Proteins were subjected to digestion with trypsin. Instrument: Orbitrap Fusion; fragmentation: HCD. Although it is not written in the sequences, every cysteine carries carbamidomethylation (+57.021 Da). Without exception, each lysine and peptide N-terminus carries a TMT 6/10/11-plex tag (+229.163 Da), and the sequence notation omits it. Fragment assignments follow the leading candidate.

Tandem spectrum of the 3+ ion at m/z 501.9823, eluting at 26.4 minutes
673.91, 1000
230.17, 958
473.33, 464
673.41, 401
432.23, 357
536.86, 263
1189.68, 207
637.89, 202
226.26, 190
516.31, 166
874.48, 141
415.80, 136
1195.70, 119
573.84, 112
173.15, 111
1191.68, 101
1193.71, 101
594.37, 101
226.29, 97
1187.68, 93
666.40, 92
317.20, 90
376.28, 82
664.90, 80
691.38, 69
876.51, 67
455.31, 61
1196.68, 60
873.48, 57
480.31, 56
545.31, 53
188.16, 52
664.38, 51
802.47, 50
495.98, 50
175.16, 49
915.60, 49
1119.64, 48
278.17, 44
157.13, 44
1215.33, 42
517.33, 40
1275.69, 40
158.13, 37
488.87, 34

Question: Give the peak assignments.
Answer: 376.28 is y1; 473.33 is y2; 415.80 is y3²⁺; 480.31 is y4²⁺; 536.86 is y5²⁺; 594.37 is y6²⁺; 317.20 is b1; 432.23 is b2; 545.31 is b3; 516.31 is b5²⁺; 455.31 is y2-H2O; 495.98 is p-H2O³⁺; 230.17 is cleaved tag

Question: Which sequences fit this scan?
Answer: SDIEKPK (prob. 99%)

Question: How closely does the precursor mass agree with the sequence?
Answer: The calculated m/z is 501.9832, so the error is -1.7 ppm.

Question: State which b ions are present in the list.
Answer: b1, b2, b3 and b5.

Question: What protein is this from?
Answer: Zinc finger CCHC domain-containing protein 7 (ZCCHC7, Q8N3Z6), residues 135 to 141.